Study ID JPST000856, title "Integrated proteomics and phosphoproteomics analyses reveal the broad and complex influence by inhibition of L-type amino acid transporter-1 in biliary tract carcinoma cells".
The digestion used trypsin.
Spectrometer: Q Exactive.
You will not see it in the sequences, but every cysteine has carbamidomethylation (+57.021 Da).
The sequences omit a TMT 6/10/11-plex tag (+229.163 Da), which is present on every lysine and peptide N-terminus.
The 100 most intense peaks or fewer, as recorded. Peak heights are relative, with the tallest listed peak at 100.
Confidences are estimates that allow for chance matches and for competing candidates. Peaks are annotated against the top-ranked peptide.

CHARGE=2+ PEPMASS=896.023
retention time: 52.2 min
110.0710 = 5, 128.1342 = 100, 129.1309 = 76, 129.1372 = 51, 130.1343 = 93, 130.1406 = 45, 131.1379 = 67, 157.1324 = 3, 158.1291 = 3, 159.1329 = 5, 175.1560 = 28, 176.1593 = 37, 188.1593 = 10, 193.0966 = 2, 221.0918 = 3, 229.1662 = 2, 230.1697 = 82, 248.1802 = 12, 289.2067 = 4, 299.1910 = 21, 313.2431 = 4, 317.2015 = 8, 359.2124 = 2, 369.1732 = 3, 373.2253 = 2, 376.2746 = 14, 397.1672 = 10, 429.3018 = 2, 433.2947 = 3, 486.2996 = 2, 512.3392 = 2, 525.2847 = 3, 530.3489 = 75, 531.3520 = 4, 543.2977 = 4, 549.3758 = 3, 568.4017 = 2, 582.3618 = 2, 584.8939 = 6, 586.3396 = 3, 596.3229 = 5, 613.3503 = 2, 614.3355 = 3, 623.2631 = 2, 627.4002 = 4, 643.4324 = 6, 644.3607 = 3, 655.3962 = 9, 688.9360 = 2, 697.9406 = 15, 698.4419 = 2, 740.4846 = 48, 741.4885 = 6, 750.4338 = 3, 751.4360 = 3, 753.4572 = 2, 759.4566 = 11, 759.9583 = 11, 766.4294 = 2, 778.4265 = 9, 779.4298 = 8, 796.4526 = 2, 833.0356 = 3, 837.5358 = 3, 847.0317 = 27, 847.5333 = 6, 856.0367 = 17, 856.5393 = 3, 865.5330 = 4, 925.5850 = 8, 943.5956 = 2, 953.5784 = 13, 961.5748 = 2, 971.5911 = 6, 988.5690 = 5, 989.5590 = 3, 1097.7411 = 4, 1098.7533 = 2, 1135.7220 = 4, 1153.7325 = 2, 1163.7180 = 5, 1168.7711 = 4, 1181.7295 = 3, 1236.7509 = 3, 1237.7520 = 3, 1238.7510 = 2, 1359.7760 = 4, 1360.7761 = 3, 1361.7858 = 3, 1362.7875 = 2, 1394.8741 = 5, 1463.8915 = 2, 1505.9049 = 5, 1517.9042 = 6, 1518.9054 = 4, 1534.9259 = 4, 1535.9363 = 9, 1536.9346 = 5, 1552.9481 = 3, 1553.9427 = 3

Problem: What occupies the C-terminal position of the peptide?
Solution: Lysine [K].

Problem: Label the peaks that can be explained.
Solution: 376.2746 is y1 +K, 433.2947 is y2 +G, 530.3489 is y3 +P, 643.4324 is y4 +L, 740.4846 is y5 +P, 1097.7411 is y6 +K, 549.3758 is y6^2+, 1168.7711 is y7 +A, 584.8939 is y7^2+, 1394.8741 is y9 +PE, 697.9406 is y9^2+, 397.1672 is b1 +S[Phospho], 623.2631 is b3 +PE, 512.3392 is y3-H2O, 688.9360 is y9-H2O^2+, 525.2847 is b3-H3PO4, 596.3229 is b4-H3PO4, 953.5784 is b5-H3PO4, 1163.7180 is b7-H3PO4, 582.3618 is b7-H3PO4^2+, 369.1732 is a1, 847.0317 is precursor-H3PO4^2+, 568.4017 is int(KPL), 655.3962 is int(PEAK), 865.5330 is int(PEAKPL), 230.1697 is intact tag, 128.1342 is tag reporter, 129.1309 is tag reporter, 129.1372 is tag reporter, 130.1343 is tag reporter, 130.1406 is tag reporter, 131.1379 is tag reporter, 531.3520 is y3 M+1, 698.4419 is y9^2+ M+1, 741.4885 is y5 M+1, 847.5333 is precursor-H3PO4^2+ M+1, 1098.7533 is y6 M+1

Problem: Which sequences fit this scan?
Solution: {"S[Phospho]PEAKPLPGK": "99%"}

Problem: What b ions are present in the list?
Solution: b1 and b3.

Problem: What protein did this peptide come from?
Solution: 28S rRNA (cytosine(4447)-C(5))-methyltransferase (NOP2, P46087), residues 67 to 76.

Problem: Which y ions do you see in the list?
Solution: y1, y2, y3, y4, y5, y6, y7 and y9.

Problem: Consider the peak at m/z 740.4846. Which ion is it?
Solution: At m/z 740.4846 the ion is y5, which denotes the last 5 residues (PLPGK), charge 1+.